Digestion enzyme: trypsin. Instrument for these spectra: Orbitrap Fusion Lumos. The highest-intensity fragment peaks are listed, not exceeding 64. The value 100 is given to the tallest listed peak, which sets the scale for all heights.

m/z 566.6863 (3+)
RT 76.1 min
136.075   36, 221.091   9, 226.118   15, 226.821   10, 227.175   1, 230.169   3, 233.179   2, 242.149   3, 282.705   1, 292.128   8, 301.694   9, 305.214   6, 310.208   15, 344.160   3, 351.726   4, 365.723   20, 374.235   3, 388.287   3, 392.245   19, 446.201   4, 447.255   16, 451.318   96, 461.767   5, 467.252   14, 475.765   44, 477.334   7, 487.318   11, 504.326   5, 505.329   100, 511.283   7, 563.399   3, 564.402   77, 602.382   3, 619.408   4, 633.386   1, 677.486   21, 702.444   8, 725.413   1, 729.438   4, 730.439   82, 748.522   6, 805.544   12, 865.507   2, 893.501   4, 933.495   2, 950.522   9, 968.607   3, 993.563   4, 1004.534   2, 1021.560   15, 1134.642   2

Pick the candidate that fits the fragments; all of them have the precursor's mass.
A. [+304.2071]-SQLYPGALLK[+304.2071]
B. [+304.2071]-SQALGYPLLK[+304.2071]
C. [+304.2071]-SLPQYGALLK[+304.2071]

Best fit: C
In terms of matched b and y ions, the counts are 12 for A, 7 for B and 15 for C.

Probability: 99%
Peaks accounted for: b(2) at 505.329, y(1) at 451.318, b(4) at 730.439, y(2) at 564.402, Y immonium at 136.075, y(3) at 677.486, b(1) at 392.245, b(7) at 1021.560, internal PQ at 226.118, y(5) at 805.544, b(2)-H2O at 487.318, internal YG at 221.091, b(6) at 950.522, a(4) at 702.444, internal QY at 292.128, a(2) at 477.334, y(4) at 748.522, whole tag at 305.214, internal PQYG at 446.201, b(5) at 893.501, a(7) at 993.563, y(6) at 968.607, b(3) at 602.382, internal GAL at 242.149, b(7)-NH3 at 1004.534, b(6)-NH3 at 933.495, a(5) at 865.507, b(8) at 1134.642, internal LL at 227.175, y(2)^2 at 282.705